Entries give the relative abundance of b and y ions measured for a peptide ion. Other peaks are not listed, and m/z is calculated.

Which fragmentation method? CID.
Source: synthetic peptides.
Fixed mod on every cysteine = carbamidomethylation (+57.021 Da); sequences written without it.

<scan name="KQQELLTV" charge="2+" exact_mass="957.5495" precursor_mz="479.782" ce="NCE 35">
<mz>219.134 257.161 314.177 332.218 370.719 385.219 421.243 445.302 514.262 574.345 627.346 702.403 740.430 830.462 841.478</mz>
<rel_int>4661 134 228 1395 528 447 8438 519 684 436 2659 315 10000 45 3435</rel_int>
<label>"y2+" "b2+" "b5++" "y3+" "b6++" "b3+" "b7++" "y4+" "b4+" "y5+" "b5+" "y6+" "b6+" "y7+" "b7+"</label>
</scan>

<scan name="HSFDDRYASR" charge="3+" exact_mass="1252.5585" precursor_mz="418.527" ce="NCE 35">
<mz>167.098 175.119 186.587 225.098 244.100 248.629 262.151 301.614 326.680 333.188 372.167 384.193 441.707 461.196 487.194 496.251 515.241 540.231 558.757 602.221 652.353 1079.454</mz>
<rel_int>10 73 3 294 5 9 28 12 1544 65 34 10000 60 12 2430 167 476 97 1194 134 1 1</rel_int>
<label>"y3++" "y1+" "b3++" "b2+" "b4++" "y4++" "y2+" "b5++" "y5++" "y3+" "b3+" "y6++" "y7++" "b7++" "b4+" "y4+" "y8++" "b9++" "y9++" "b5+" "y5+" "b9+"</label>
</scan>

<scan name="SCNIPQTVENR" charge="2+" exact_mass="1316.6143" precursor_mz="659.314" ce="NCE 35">
<mz>248.070 289.162 362.113 418.204 422.220 475.197 478.762 517.273 535.783 572.250 615.798 618.321 700.308 746.379 801.356 843.432 900.424 956.516 1029.467 1070.559 1143.510</mz>
<rel_int>1019 193 983 934 74 3372 30 237 41 67 26 378 179 121 155 10000 682 302 161 594 70</rel_int>
<label>"b2+" "y2+" "b3+" "y3+" "y7++" "b4+" "y8++" "y4+" "y9++" "b5+" "y10++" "y5+" "b6+" "y6+" "b7+" "y7+" "b8+" "y8+" "b9+" "y9+" "b10+"</label>
</scan>

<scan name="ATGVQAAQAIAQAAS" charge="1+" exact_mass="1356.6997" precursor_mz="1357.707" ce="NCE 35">
<mz>447.220 457.241 528.278 560.304 599.315 631.341 727.373 759.400 798.410 830.437 901.474 911.495 982.532 1029.532 1110.590 1128.601 1181.627 1185.622 1252.664 1286.670</mz>
<rel_int>5 29 154 23 326 42 674 280 1343 174 62 3633 2881 243 4277 48 9419 73 10000 20</rel_int>
<label>"y5+" "b5+" "b6+" "y6+" "b7+" "y7+" "b8+" "y8+" "b9+" "y9+" "y10+" "b10+" "b11+" "y11+" "b12+" "y12+" "b13+" "y13+" "b14+" "y14+"</label>
</scan>